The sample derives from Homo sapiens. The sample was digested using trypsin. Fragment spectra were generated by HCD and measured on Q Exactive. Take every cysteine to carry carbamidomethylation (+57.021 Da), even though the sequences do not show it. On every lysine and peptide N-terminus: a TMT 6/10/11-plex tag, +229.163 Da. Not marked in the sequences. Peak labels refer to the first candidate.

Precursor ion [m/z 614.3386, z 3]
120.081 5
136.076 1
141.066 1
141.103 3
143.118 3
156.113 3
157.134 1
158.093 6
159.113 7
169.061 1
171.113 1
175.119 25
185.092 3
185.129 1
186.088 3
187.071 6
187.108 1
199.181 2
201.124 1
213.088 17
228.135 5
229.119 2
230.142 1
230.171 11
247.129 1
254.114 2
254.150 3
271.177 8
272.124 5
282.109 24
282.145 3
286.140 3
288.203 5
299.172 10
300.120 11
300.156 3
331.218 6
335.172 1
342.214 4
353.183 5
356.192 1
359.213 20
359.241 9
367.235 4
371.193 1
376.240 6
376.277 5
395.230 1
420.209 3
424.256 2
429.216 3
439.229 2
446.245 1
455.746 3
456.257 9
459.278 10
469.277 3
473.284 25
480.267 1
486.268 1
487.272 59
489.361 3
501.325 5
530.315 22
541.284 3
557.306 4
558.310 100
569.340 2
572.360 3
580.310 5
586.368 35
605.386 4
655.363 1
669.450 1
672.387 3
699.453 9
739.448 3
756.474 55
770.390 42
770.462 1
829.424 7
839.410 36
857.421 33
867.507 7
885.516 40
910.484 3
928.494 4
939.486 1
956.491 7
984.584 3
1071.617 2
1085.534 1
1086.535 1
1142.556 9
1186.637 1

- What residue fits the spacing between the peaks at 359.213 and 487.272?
  The residue matching the gap of 128.059 is glutamine (Q), residue mass 128.059.

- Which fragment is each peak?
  [(175.119, "y1 +R"), (288.203, "y2 +L"), (359.241, "y3 +A"), (473.284, "y4 +N"), (586.368, "y5 +L"), (699.453, "y6 +L"), (756.474, "y7 +G"), (885.516, "y8 +E"), (984.584, "y9 +V"), (1071.617, "y10 +S"), (1186.637, "y11 +D"), (359.213, "b1 +E"), (487.272, "b2 +Q"), (558.310, "b3 +A"), (655.363, "b4 +P"), (770.390, "b5 +D"), (857.421, "b6 +S"), (956.491, "b7 +V"), (1085.534, "b8 +E"), (1142.556, "b9 +G"), (158.093, "y1-NH3"), (271.177, "y2-NH3"), (342.214, "y3-NH3"), (456.257, "y4-NH3"), (569.340, "y5-NH3"), (739.448, "y7-NH3"), (867.507, "y8-H2O"), (541.284, "b3-NH3"), (839.410, "b6-H2O"), (331.218, "a1"), (459.278, "a2"), (530.315, "a3"), (829.424, "a6"), (928.494, "a7"), (143.118, "int. GL-CO"), (157.134, "int. AL-CO"), (159.113, "int. SV-CO"), (169.061, "int. EG-H2O"), (171.113, "int. GL"), (185.092, "int. PD-CO"), (185.129, "int. AL"), (186.088, "int. NA"), (187.071, "int. EG"), (187.108, "int. SV"), (201.124, "int. VE-CO"), (213.088, "int. PD"), (228.135, "int. LN"), (229.119, "int. VE"), (282.109, "int. PDS-H2O"), (282.145, "int. EGL-H2O"), (286.140, "int. VEG"), (299.172, "int. LNA"), (300.120, "int. PDS"), (300.156, "int. EGL"), (230.171, "whole tag"), (1086.535, "b8 13C")]

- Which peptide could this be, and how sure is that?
  EQAPDSVEGLLNALR, 0.99